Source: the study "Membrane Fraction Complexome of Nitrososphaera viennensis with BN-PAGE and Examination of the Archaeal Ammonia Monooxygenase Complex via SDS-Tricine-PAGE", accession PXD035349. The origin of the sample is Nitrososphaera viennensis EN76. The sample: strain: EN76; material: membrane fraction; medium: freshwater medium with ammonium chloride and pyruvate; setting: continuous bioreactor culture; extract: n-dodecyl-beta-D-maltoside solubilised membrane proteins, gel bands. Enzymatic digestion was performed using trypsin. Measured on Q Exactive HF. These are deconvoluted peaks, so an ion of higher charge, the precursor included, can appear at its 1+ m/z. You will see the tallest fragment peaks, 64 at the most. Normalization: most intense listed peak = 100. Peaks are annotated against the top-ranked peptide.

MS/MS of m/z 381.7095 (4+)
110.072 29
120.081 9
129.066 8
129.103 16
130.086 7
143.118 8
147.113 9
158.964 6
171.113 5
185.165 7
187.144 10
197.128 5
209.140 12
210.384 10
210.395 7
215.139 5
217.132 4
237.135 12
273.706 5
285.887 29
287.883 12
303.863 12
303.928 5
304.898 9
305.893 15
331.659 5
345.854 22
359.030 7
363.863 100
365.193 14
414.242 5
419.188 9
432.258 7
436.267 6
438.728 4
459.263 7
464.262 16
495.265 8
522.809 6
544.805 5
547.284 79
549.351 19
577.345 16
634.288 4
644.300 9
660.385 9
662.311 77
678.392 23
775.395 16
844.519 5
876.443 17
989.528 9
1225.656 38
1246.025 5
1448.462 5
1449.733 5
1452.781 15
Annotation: {"y1 +K": 147.113, "y3 +RE": 432.258, "y4 +D": 547.284, "y5 +D": 662.311, "y5 2+": 331.659, "y6 +I": 775.395, "y7 +T": 876.443, "y7 2+": 438.728, "y8 +L": 989.528, "y8 2+": 495.265, "y9 2+ +V": 544.805, "y10 +H": 1225.656, "y13 +GGI": 1452.781, "b2 +AG": 129.066, "y1-H2O": 129.103, "y1-NH3": 130.086, "y3-H2O": 414.242, "y5-H2O": 644.300, "internal-GI-CO": 143.118, "internal-GI": 171.113, "internal-LT-CO": 187.144, "internal-LT-H2O": 197.128, "internal-HV-CO": 209.140, "internal-LT": 215.139, "internal-HV": 237.135, "internal-GGIH": 365.193, "H immonium": 110.072}
Match: AGGIHVLTIDDREK (0.99)
Mass error: -1.0 ppm; Explained intensity: 53%; Bond coverage: 11 of 13; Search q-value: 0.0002; Species: Nitrososphaera viennensis